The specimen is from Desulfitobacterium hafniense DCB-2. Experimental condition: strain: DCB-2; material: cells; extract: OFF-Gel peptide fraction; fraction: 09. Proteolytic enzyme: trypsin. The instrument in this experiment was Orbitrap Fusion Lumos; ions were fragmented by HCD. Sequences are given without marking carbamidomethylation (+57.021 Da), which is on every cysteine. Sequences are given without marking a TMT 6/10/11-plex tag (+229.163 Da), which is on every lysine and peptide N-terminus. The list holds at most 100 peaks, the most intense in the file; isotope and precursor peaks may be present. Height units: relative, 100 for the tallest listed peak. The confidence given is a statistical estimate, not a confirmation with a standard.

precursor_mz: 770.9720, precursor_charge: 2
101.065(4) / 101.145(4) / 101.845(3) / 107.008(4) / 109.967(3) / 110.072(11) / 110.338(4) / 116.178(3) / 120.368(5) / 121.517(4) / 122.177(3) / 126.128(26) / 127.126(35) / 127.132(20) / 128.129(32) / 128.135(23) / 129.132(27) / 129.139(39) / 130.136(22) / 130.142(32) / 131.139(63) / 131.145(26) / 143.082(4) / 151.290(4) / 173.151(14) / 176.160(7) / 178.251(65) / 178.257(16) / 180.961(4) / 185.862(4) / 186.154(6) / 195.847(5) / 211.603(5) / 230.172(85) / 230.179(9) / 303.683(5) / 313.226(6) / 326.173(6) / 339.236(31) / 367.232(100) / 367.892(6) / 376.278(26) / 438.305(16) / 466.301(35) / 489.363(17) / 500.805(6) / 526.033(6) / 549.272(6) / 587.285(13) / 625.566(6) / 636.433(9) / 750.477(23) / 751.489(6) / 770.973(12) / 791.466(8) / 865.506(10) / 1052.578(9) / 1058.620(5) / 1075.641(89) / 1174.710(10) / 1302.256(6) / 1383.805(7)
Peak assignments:
- y(1), 376.278
- y(2), 489.363
- y(3), 636.433
- y(4), 750.477
- y(5), 865.506
- y(7), 1075.641
- y(8), 1174.710
- b(1), 367.232
- b(2), 466.301
- b(5), 791.466
- b(7), 1052.578
- y(7)-17, 1058.620
- a(1), 339.236
- a(2), 438.305
- precursor^2, 770.973
- internal PLD, 326.173
- internal PLDNF, 587.285
- Imm-H, 110.072
- cleaved tag, 230.172
- tag reporter, 126.128
- tag reporter, 127.126
- tag reporter, 127.132
- tag reporter, 128.129
- tag reporter, 128.135
- tag reporter, 129.132
- tag reporter, 129.139
- tag reporter, 130.136
- tag reporter, 130.142
- tag reporter, 131.139
- tag reporter, 131.145
Top candidate: HVPLDNFLK
P(correct): 99%
Close rivals: n/a
Elemental formula: C67[13C]8H119N15[15N]2O17
Calculated mass: 1539.9179 Da
From protein: Undecaprenyl-phosphate glucose phosphotransferase (Dhaf_4475, B8FWH9)
Residues: 264-272
Order taken from the database: P3-L4